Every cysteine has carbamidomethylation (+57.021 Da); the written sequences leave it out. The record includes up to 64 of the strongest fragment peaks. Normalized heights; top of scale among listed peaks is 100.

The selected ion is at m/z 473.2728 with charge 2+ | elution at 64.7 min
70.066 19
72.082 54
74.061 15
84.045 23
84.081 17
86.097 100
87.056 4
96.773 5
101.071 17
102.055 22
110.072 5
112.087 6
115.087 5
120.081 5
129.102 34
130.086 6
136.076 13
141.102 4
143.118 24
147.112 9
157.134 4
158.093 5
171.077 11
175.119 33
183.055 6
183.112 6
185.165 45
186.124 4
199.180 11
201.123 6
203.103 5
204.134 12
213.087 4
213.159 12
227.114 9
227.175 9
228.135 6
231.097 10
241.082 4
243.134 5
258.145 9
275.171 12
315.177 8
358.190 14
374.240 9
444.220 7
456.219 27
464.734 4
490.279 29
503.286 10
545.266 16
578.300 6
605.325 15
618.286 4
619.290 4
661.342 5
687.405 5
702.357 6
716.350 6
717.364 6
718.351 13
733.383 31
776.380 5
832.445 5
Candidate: LVQSTLQ[Deamidated]R (confidence 95%)
Modifications: deamidation on Q7
Molecular formula: C40H72N12O14
Precursor error: +2.1 ppm
Share of listed intensity explained: 45%
Bonds covered: 4 of 7
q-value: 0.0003
Order not fixed by the main ion series: S4-Q7
Peak annotations: 86.097: L/I immonium, 72.082: V immonium, 185.165: a2, 175.119: y1, 733.383: y6, 84.045: Q-NH3 immonium, 101.071: Q immonium, 605.325: y5, 74.061: T immonium, 358.190: y6-H2O^2, 213.159: b2, 716.350: y6-NH3, 112.087: R-NH3 immonium, 158.093: y1-NH3, 832.445: y7

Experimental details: Sample details: organism: Synechococcus; treatment: cyanophage infection. The digest was prepared with trypsin. Fragmentation by HCD; spectra measured on Q Exactive.